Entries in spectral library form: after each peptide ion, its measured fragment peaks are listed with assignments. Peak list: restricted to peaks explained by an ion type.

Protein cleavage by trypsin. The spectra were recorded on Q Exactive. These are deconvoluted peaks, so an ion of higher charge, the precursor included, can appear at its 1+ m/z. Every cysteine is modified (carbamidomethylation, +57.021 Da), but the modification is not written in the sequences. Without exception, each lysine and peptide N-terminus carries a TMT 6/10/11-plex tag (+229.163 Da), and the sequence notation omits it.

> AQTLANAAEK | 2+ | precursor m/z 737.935
m/z 158.093 intensiteit 4 int AN-CO
m/z 186.088 intensiteit 2 int AN
m/z 212.103 intensiteit 2 int QT-H2O
m/z 230.115 intensiteit 1 int QT
m/z 230.170 intensiteit 100 whole tag
m/z 257.125 intensiteit 2 int ANA
m/z 273.212 intensiteit 16 a1
m/z 301.207 intensiteit 29 b1
m/z 376.276 intensiteit 36 y1
m/z 401.271 intensiteit 7 a2
m/z 429.266 intensiteit 23 b2
m/z 487.309 intensiteit 2 y2-H2O
m/z 502.319 intensiteit 10 a3
m/z 505.318 intensiteit 10 y2
m/z 512.304 intensiteit 4 b3-H2O
m/z 530.314 intensiteit 31 b3
m/z 558.344 intensiteit 1 y3-H2O
m/z 576.355 intensiteit 15 y3
m/z 615.402 intensiteit 6 a4
m/z 625.387 intensiteit 4 b4-H2O
m/z 643.398 intensiteit 26 b4
m/z 647.393 intensiteit 14 y4
m/z 686.441 intensiteit 1 a5
m/z 714.435 intensiteit 18 b5
m/z 728.931 intensiteit 2 precursor-H2O²⁺
m/z 744.410 intensiteit 2 y5-NH3
m/z 761.435 intensiteit 12 y5
m/z 800.483 intensiteit 2 a6
m/z 828.478 intensiteit 20 b6
m/z 832.472 intensiteit 22 y6
m/z 871.521 intensiteit 2 a7
m/z 899.515 intensiteit 12 b7
m/z 945.556 intensiteit 6 y7
m/z 970.551 intensiteit 9 b8
m/z 1046.604 intensiteit 8 y8
m/z 1099.594 intensiteit 6 b9
m/z 1157.639 intensiteit 2 y9-NH3
m/z 1174.665 intensiteit 4 y9
m/z 1474.864 intensiteit 75 precursor
Estimated probability: 99%

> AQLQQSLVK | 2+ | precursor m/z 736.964
m/z 214.155 intensiteit 2 int QL-CO
m/z 230.170 intensiteit 100 whole tag
m/z 242.150 intensiteit 5 int QL
m/z 257.125 intensiteit 2 int QQ
m/z 273.213 intensiteit 22 a1
m/z 301.207 intensiteit 40 b1
m/z 370.209 intensiteit 2 int QLQ
m/z 376.276 intensiteit 57 y1
m/z 401.271 intensiteit 13 a2
m/z 429.266 intensiteit 61 b2
m/z 475.344 intensiteit 25 y2
m/z 514.356 intensiteit 14 a3
m/z 542.350 intensiteit 29 b3
m/z 588.429 intensiteit 15 y3
m/z 642.413 intensiteit 6 a4
m/z 670.409 intensiteit 29 b4
m/z 675.461 intensiteit 23 y4
m/z 727.960 intensiteit 2 precursor-H2O²⁺
m/z 770.472 intensiteit 6 a5
m/z 785.508 intensiteit 2 y5-H2O
m/z 786.492 intensiteit 6 y5-NH3
m/z 798.468 intensiteit 19 b5
m/z 803.519 intensiteit 12 y5
m/z 857.505 intensiteit 5 a6
m/z 867.490 intensiteit 6 b6-H2O
m/z 868.478 intensiteit 1 b6-NH3
m/z 885.499 intensiteit 21 b6
m/z 913.567 intensiteit 2 y6-H2O
m/z 914.552 intensiteit 8 y6-NH3
m/z 931.578 intensiteit 12 y6
m/z 970.589 intensiteit 5 a7
m/z 980.574 intensiteit 7 b7-H2O
m/z 981.563 intensiteit 3 b7-NH3
m/z 998.584 intensiteit 15 b7
m/z 1044.662 intensiteit 8 y7
m/z 1097.649 intensiteit 12 b8
m/z 1155.696 intensiteit 2 y8-NH3
m/z 1172.720 intensiteit 5 y8
m/z 1472.921 intensiteit 82 precursor
Estimated probability: 99%

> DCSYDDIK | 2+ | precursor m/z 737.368
m/z 136.076 intensiteit 6 imm Y
m/z 230.171 intensiteit 100 whole tag
m/z 345.198 intensiteit 56 b1
m/z 376.276 intensiteit 36 y1
m/z 489.361 intensiteit 30 y2
m/z 505.229 intensiteit 4 b2
m/z 564.266 intensiteit 2 a3
m/z 592.263 intensiteit 3 b3
m/z 604.388 intensiteit 10 y3
m/z 719.414 intensiteit 4 y4
m/z 870.352 intensiteit 7 b5
m/z 882.481 intensiteit 2 y5
m/z 969.507 intensiteit 2 y6
m/z 985.379 intensiteit 18 b6
m/z 1098.459 intensiteit 2 b7
m/z 1112.511 intensiteit 2 y7-NH3
m/z 1129.541 intensiteit 10 y7
m/z 1473.735 intensiteit 17 precursor
Estimated probability: 99%

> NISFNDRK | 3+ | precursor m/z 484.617
m/z 120.081 intensiteit 38 imm F
m/z 230.170 intensiteit 100 whole tag
m/z 258.179 intensiteit 2 y2-NH3²⁺
m/z 316.218 intensiteit 5 a1
m/z 344.213 intensiteit 33 b1
m/z 376.276 intensiteit 48 y1
m/z 429.303 intensiteit 14 a2
m/z 457.297 intensiteit 23 b2
m/z 515.350 intensiteit 6 y2-NH3
m/z 526.320 intensiteit 6 b3-H2O
m/z 532.377 intensiteit 18 y2
m/z 544.330 intensiteit 27 b3
m/z 630.378 intensiteit 8 y3-NH3
m/z 663.400 intensiteit 3 a4
m/z 673.386 intensiteit 1 b4-H2O
m/z 691.397 intensiteit 5 b4
m/z 744.421 intensiteit 5 y4-NH3
m/z 805.438 intensiteit 2 b5
m/z 891.485 intensiteit 2 y5-NH3
m/z 920.468 intensiteit 7 b6
m/z 978.517 intensiteit 3 y6-NH3
m/z 995.546 intensiteit 8 y6
m/z 1076.566 intensiteit 3 b7
m/z 1108.629 intensiteit 4 y7
m/z 1451.838 intensiteit 26 precursor
Estimated probability: 99%